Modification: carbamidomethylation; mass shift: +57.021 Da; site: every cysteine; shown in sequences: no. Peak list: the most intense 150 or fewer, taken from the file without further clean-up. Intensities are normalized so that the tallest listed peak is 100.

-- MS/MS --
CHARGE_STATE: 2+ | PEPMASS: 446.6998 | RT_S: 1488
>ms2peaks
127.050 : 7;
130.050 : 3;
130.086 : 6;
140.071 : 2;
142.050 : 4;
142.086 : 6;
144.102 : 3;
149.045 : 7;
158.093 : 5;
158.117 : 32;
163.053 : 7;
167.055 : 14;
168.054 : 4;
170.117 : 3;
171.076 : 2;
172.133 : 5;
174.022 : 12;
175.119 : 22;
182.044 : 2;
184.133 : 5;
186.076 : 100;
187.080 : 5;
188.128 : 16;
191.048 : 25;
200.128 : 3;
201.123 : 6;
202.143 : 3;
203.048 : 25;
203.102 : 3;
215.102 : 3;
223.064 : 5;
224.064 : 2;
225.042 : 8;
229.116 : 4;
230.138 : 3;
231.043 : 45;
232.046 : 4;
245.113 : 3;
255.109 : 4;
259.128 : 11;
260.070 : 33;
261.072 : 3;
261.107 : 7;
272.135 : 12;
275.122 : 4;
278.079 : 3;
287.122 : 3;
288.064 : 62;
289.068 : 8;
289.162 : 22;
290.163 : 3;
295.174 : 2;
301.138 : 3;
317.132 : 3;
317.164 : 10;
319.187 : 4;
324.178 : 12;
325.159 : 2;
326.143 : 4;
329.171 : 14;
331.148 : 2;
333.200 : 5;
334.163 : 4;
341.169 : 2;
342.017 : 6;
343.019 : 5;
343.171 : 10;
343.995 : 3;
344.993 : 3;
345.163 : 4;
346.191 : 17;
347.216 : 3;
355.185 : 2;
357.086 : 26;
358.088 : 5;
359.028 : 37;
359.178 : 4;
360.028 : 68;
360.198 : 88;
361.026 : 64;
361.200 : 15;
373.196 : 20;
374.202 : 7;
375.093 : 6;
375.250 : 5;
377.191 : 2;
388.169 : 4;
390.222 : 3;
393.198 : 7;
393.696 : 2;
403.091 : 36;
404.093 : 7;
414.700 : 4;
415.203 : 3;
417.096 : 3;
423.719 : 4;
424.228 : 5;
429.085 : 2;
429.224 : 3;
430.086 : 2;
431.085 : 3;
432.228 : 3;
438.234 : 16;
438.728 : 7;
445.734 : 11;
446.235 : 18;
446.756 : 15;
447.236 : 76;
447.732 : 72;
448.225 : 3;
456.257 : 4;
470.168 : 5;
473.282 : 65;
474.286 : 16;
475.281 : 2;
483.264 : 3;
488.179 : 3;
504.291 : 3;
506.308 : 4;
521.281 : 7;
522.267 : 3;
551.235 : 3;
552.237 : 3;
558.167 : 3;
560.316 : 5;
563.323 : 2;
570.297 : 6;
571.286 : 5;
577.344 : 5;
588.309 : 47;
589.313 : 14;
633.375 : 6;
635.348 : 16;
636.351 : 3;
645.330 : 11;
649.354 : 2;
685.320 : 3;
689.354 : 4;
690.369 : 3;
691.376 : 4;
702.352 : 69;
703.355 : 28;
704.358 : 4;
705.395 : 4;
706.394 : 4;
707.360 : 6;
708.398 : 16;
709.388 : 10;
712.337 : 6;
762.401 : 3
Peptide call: [+43.0058]-M[+15.9949]GGDIANR (0.99)
Modified residues: carbamylation on the N-terminus and oxidation on M1
Molecular formula: C33H57N13O14S
Theoretical neutral mass: 891.3869 Da
Explained intensity: 27%
Residues whose order the peaks leave open: none
Peak labels:
* 175.119 = y1
* 289.162 = y2
* 360.198 = y3
* 473.282 = y4
* 588.309 = y5
* 645.330 = y6
* 702.352 = y7
* 191.048 = b1
* 158.093 = y1-NH3
* 272.135 = y2-NH3
* 343.171 = y3-NH3
* 456.257 = y4-NH3
* 570.297 = y5-H2O
* 571.286 = y5-NH3
* 685.320 = y7-NH3
* 163.053 = a1
* 414.700 = precursor-CH4SO²⁺
* 290.163 = y2+i
* 361.200 = y3+i
* 415.203 = precursor-CH4SO²⁺+i
* 474.286 = y4+i
* 589.313 = y5+i
* 703.355 = y7+i
* 704.358 = y7+2i

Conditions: The sample originates from Homo sapiens. The sample: run type: fraction series; strain: HEK293; material: cells; dose: 250 µg peptide; fraction: 01. Enzyme used for proteolysis: trypsin. Spectra were acquired by HCD fragmentation.